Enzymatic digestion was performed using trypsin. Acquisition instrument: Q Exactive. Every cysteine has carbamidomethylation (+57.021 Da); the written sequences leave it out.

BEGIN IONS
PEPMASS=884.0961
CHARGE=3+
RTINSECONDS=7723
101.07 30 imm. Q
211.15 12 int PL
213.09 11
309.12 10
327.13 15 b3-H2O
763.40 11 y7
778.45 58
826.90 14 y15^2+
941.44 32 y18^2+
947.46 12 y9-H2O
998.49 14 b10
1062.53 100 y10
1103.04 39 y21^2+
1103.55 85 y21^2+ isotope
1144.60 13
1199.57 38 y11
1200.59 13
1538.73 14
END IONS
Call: ESQTPLLGGDNPELHPSDFSGVTPR [90%]
Modified residues: none; Chemical formula: C114H176N32O41; Monoisotopic mass: 2649.2671 Da; Share of listed intensity explained: 77%; Order taken from the database: E1-T4, P5-L7, G8-D10, N11-L14, P16-D18, F19-R25